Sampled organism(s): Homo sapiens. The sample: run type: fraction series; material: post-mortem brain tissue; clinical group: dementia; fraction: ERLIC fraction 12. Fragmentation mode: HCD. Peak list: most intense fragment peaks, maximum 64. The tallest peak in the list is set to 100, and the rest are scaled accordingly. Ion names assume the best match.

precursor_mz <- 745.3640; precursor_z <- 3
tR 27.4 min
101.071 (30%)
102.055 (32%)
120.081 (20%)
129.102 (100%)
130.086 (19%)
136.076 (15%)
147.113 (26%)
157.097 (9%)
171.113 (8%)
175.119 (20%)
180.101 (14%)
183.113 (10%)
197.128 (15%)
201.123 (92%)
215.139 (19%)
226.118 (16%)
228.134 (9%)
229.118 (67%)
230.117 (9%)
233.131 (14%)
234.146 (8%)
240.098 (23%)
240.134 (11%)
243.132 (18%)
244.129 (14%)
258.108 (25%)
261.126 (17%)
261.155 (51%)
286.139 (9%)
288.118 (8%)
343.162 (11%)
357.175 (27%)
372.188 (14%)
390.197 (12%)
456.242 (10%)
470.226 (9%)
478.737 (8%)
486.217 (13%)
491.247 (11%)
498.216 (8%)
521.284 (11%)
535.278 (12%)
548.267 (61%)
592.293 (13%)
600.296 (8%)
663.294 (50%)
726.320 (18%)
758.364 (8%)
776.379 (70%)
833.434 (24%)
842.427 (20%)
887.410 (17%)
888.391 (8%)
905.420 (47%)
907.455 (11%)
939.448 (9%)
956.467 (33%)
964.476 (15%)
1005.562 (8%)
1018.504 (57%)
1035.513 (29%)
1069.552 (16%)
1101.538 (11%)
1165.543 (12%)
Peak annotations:
* 147.113 = y1 +K
* 261.155 = y2 +N
* 390.197 = y3 +E
* 491.247 = y4 +T
* 548.267 = y5 +G
* 663.294 = y6 +D
* 776.379 = y7 +L
* 905.420 = y8 +E
* 1018.504 = y9 +L
* 1165.543 = y10 +M(+15.99)
* 229.118 = b2 +VE
* 357.175 = b3 +Q
* 486.217 = b4 +E
* 842.427 = b7 +KLD
* 956.467 = b8 +N
* 478.737 = b8++
* 1069.552 = b9 +L
* 535.278 = b9++
* 129.102 = y1-H2O
* 130.086 = y1-NH3
* 244.129 = y2-NH3
* 372.188 = y3-H2O
* 758.364 = y7-H2O
* 887.410 = y8-H2O
* 888.391 = y8-NH3
* 1101.538 = y10-CH4SO
* 470.226 = b8-NH3++
* 201.123 = a2
* 215.139 = internal LE-CO
* 228.134 = internal NL
* 233.131 = internal LM(+15.99)-CO
* 240.098 = internal EQ-H2O
* 243.132 = internal LE
* 258.108 = internal EQ
* 261.126 = internal LM(+15.99)
* 286.139 = internal LDG
* 288.118 = internal GTE
* 343.162 = internal LDN
* 456.242 = internal LDNL
* 101.071 = Q immonium
* 102.055 = E immonium
Peptide call: VEQEKLDNLM(+15.99)LELDGTENK
P(correct): 99%
Mods: oxidation on M10; Chemical formula: C93H156N24O37S; Precursor error: -3.7 ppm; Backbone bonds with an ion: 15 of 18; From protein: Gamma-enolase (ENO2, P09104); Protein positions: 85-103; Measured neutral mass: 2233.070 Da